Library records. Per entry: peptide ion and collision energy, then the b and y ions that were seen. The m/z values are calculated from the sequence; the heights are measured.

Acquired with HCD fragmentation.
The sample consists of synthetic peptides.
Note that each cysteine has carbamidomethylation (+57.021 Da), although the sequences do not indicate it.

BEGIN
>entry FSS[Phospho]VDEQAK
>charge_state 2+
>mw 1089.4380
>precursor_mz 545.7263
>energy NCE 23
# mz|RA|Annotation
147.113|28.0|y1
218.150|15.0|y2
235.108|89.0|b2
346.208|10.0|y3
402.106|19.0|b3
472.192|17.0|y8++
475.251|21.0|y4
590.278|100.0|y5
616.201|12.0|b5
689.346|34.0|y6
745.244|3.0|b6
856.345|88.0|y7
873.303|3.0|b7
943.377|64.0|y8
END

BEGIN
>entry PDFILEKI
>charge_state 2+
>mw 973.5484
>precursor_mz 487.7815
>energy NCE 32
# mz|RA|Annotation
132.102|19.0|y1
213.087|93.0|b2
260.197|54.0|y2
360.155|100.0|b3
389.239|29.0|y3
473.239|41.0|b4
502.324|34.0|y4
586.324|16.0|b5
615.408|15.0|y5
715.366|14.0|b6
762.476|42.0|y6
843.461|4.0|b7
877.503|35.0|y7
END

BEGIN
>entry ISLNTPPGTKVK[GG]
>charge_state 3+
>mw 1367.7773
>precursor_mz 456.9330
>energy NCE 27
# mz|RA|Annotation
201.123|26.0|b2
261.156|7.0|y1
314.207|1.0|b3
360.224|5.0|y2
372.224|15.0|y6++
420.751|100.0|y7++
428.250|8.0|b4
471.274|7.0|y8++
488.319|4.0|y3
529.298|18.0|b5
584.838|1.0|y10++
589.367|11.0|y4
626.351|3.0|b6
646.388|24.0|y5
743.441|87.0|y6
840.494|48.0|y7
941.541|6.0|y8
1055.584|1.0|y9
END

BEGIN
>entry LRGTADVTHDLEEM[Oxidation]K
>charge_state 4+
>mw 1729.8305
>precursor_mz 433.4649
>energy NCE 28
# mz|RA|Annotation
147.113|16.0|y1
214.634|7.0|b4++
250.153|6.0|b5++
270.192|8.0|b2
294.148|31.0|y2
307.666|11.0|b6++
327.214|6.0|b3
373.178|3.0|y9+++
423.191|11.0|y3
428.262|82.0|b4
459.205|64.0|y7++
499.299|54.0|b5
509.729|100.0|y8++
533.767|18.0|b10++
539.923|3.0|y14+++
552.233|15.0|y4
559.263|47.0|y9++
590.309|7.0|b11++
614.326|70.0|b6
616.777|82.0|y10++
652.295|10.0|y11++
665.317|16.0|y5
780.344|37.0|y6
814.442|2.0|b8
917.403|14.0|y7
1018.451|10.0|y8
END

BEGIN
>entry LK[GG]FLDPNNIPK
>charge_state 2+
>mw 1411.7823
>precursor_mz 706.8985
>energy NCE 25
# mz|RA|Annotation
147.113|2.0|y1
244.166|59.0|y2
356.229|37.0|b2
503.298|21.0|b3
528.777|4.0|b8++
585.336|3.0|y5
616.382|13.0|b4
650.356|26.0|y10++
682.388|67.0|y6
731.409|40.0|b5
797.415|26.0|y7
910.499|29.0|y8
942.504|2.0|b7
1056.547|8.0|b8
1057.568|100.0|y9
1169.631|47.0|b9
END

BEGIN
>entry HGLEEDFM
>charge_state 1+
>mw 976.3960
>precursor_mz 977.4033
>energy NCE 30
# mz|RA|Annotation
195.088|100.0|b2
297.127|12.0|y2
308.172|63.0|b3
437.214|69.0|b4
566.257|45.0|b5
681.284|96.0|b6
828.352|40.0|b7
END

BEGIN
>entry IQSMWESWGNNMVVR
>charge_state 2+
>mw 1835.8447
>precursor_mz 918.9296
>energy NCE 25
# mz|RA|Annotation
175.119|23.0|y1
242.150|67.0|b2
274.187|17.0|y2
329.182|37.0|b3
373.256|20.0|y3
460.222|8.0|b4
646.302|9.0|b5
732.382|18.0|y6
775.344|17.0|b6
789.404|99.0|y7
798.358|9.0|y13++
862.388|25.0|y14++
975.483|55.0|y8
1048.456|7.0|b8
1062.515|100.0|y9
1191.557|89.0|y10
1377.637|38.0|y11
1508.677|6.0|y12
1595.709|44.0|y13
END

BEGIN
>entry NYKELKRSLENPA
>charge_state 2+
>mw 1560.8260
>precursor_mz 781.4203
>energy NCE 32
# mz|RA|Annotation
187.108|100.0|y2
278.114|17.0|b2
301.151|16.0|y3
535.251|17.0|b4
631.349|20.0|b10++
642.867|19.0|y11++
648.335|10.0|b5
688.370|75.0|b11++
724.399|17.0|y12++
736.896|15.0|b12++
786.410|16.0|y7
914.505|23.0|y8
1027.589|25.0|y9
1132.647|10.0|b9
1156.632|52.0|y10
1261.690|17.0|b10
1284.727|24.0|y11
1375.733|27.0|b11
END

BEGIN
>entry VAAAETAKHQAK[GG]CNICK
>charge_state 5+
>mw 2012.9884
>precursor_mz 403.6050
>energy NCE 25
# mz|RA|Annotation
147.113|14.0|y1
171.113|24.0|b2
210.617|3.0|y3++
242.150|7.0|b3
307.143|45.0|y2
313.187|2.0|b4
420.228|18.0|y3
467.568|2.0|y10+++
468.723|3.0|y6++
491.247|9.0|y11+++
504.242|8.0|y7++
524.929|37.0|y12+++
534.270|7.0|y4
567.943|28.0|y13+++
568.271|25.0|y8++
591.623|100.0|y14+++
615.302|46.0|y15+++
636.800|9.0|y9++
694.301|9.0|y5
700.848|8.0|y10++
736.366|14.0|y11++
786.890|29.0|y12++
851.412|8.0|y13++
936.439|4.0|y6
1007.476|3.0|y7
END